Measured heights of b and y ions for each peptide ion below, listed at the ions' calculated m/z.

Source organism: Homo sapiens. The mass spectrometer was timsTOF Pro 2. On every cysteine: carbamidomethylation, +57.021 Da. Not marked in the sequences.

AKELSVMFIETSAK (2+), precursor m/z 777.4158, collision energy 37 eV
305.182 -- 32 "y3", 329.182 -- 54 "b3", 406.230 -- 19 "y4"
442.266 -- 74 "b4", 529.298 -- 45 "b5", 535.272 -- 33 "y5"
628.366 -- 73 "b6", 648.356 -- 74 "y6", 759.407 -- 35 "b7"
795.425 -- 61 "y7", 906.475 -- 38 "b8", 926.465 -- 100 "y8"
1019.559 -- 14 "b9", 1025.534 -- 24 "y9", 1112.566 -- 54 "y10"
1148.602 -- 14 "b10", 1225.650 -- 29 "y11", 1354.692 -- 44 "y12"
1407.719 -- 22 "b13"

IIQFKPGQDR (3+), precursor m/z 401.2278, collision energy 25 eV
350.690 -- 13 "y6 2+", 355.234 -- 9 "b3", 418.204 -- 7 "y3"
424.225 -- 16 "y7 2+", 475.226 -- 14 "y4", 488.254 -- 9 "y8 2+"
502.302 -- 3 "b4", 514.282 -- 11 "b9 2+", 544.796 -- 14 "y9 2+"
572.279 -- 100 "y5", 630.397 -- 3 "b5", 700.374 -- 22 "y6"
727.450 -- 3 "b6", 847.442 -- 11 "y7", 975.501 -- 6 "y8"

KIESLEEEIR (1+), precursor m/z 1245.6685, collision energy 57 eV
417.246 -- 98 "y3", 546.288 -- 69 "y4", 571.345 -- 65 "b5"
700.388 -- 59 "b6", 788.415 -- 45 "y6", 829.430 -- 58 "b7"
875.447 -- 86 "y7", 958.473 -- 33 "b8", 1004.490 -- 100 "y8"
1071.557 -- 12 "b9", 1117.573 -- 35 "y9"

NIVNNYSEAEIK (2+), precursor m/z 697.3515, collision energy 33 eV
228.134 -- 57 "b2", 327.203 -- 83 "b3", 460.277 -- 45 "y4"
555.289 -- 40 "b5", 589.319 -- 80 "y5", 676.351 -- 70 "y6"
718.352 -- 19 "b6", 805.384 -- 43 "b7", 839.415 -- 44 "y7"
934.427 -- 41 "b8", 953.457 -- 20 "y8", 1067.500 -- 100 "y9"
1166.569 -- 89 "y10"